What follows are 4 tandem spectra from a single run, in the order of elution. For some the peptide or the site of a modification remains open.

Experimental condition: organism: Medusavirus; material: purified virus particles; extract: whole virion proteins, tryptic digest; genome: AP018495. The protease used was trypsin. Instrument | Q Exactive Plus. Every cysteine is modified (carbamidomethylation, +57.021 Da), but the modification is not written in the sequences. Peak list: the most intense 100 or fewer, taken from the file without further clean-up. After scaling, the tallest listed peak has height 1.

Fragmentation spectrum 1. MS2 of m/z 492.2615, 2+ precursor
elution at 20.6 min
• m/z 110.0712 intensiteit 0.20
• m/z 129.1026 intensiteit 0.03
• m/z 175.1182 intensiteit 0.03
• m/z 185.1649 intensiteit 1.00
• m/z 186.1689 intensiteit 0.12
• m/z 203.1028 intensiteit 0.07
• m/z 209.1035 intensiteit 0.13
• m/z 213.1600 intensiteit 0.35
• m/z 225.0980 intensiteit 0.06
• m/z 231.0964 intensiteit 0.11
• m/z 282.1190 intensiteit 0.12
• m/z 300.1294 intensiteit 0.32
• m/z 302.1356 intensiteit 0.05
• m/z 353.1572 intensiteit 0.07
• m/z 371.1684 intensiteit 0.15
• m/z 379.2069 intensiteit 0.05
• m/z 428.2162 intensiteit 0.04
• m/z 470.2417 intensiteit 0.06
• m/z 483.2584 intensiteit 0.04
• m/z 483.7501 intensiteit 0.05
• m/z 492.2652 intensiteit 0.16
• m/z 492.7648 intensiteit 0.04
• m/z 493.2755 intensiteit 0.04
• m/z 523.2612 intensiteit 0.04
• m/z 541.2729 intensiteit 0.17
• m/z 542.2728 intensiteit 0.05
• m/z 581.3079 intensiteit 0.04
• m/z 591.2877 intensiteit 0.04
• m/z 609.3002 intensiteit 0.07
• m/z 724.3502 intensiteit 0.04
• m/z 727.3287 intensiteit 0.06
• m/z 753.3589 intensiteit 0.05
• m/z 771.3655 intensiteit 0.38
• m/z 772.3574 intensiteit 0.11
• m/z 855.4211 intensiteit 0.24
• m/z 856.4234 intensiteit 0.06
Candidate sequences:
#1 LVTEAVAHSG: 0.95
Order not fixed by the main ion series: L1-V2, T3-E4, H8-G10
Assigned peaks: [(185.1649, "a2"), (771.3655, "y8"), (213.1600, "b2"), (300.1294, "y3"), (110.0712, "imm(H)"), (541.2729, "y6"), (492.2652, "p^2"), (371.1684, "y4"), (209.1035, "internal AH"), (282.1190, "y3-H2O"), (186.1689, "a2+i"), (231.0964, "internal TE"), (353.1572, "y4-H2O"), (203.1028, "internal TE-CO"), (470.2417, "y5"), (225.0980, "internal HS"), (542.2728, "y6+i"), (379.2069, "internal AVAH"), (753.3589, "y8-H2O"), (483.7501, "p-NH3^2"), (302.1356, "internal TEA"), (492.7648, "p^2+i"), (523.2612, "y6-H2O"), (483.2584, "p-H2O^2")]

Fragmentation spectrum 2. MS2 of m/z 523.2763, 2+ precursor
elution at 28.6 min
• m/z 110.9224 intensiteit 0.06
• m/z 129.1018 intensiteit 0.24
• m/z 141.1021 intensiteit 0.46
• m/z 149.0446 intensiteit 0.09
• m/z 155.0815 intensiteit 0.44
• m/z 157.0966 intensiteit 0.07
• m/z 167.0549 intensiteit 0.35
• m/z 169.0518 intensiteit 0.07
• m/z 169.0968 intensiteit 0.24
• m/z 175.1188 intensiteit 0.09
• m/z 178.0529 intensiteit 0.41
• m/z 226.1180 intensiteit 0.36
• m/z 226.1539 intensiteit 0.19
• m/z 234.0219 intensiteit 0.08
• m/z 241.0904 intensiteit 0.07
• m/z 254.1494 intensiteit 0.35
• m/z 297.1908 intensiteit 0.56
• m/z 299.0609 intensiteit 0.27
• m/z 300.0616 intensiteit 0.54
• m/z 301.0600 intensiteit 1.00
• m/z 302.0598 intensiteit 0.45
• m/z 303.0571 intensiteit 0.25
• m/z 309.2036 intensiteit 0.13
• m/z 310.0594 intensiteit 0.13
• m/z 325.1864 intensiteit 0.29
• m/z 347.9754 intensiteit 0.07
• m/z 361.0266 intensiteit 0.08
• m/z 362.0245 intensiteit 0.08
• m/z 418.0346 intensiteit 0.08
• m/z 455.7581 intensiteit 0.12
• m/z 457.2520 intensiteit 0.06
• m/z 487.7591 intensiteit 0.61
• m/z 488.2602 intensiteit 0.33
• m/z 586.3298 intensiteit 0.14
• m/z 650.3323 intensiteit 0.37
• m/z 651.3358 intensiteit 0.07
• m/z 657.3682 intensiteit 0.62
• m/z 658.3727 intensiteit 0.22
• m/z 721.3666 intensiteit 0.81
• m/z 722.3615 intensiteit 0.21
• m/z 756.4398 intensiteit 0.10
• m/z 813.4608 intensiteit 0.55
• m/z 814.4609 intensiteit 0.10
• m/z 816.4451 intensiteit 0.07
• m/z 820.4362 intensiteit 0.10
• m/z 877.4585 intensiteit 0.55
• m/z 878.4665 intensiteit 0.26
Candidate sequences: no peptide assigned

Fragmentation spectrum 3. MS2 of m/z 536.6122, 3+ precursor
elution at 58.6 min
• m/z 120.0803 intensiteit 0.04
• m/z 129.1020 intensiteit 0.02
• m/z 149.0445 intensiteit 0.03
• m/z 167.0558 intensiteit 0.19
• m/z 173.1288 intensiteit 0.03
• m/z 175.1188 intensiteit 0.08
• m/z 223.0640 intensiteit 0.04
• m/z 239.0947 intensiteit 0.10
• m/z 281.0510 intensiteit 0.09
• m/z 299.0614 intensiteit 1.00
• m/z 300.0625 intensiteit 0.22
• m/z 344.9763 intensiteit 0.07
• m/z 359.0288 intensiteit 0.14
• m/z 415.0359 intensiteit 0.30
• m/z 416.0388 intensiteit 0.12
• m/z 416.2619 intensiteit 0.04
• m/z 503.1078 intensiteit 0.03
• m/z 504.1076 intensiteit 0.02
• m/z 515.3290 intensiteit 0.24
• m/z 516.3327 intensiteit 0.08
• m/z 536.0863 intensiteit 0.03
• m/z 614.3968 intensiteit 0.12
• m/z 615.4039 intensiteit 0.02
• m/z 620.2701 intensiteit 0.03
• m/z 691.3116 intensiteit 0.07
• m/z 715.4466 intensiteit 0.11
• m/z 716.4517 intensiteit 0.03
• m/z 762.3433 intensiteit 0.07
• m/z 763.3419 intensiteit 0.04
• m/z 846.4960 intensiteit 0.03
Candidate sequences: no peptide assigned

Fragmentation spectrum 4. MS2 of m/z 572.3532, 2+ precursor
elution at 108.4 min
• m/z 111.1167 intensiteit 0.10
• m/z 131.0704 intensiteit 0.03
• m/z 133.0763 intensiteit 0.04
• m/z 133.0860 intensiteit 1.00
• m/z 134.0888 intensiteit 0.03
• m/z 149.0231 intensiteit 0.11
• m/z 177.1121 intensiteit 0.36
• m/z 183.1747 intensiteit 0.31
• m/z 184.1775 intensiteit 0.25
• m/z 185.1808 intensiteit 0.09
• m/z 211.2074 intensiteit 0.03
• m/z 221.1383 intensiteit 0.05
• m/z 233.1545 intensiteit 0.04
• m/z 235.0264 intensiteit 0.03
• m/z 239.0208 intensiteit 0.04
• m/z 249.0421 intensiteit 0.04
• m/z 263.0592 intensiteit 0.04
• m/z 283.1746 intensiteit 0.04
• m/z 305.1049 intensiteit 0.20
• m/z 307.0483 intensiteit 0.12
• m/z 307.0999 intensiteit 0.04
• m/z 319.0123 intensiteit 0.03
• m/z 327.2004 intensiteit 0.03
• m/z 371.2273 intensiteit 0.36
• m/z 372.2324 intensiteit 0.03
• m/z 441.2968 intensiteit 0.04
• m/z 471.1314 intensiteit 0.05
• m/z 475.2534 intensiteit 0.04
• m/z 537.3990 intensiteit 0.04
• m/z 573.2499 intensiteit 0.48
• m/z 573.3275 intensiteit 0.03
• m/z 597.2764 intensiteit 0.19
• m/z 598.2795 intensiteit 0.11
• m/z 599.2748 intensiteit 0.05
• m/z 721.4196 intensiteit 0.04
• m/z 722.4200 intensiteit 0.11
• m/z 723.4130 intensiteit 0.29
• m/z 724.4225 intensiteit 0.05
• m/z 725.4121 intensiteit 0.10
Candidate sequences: no peptide assigned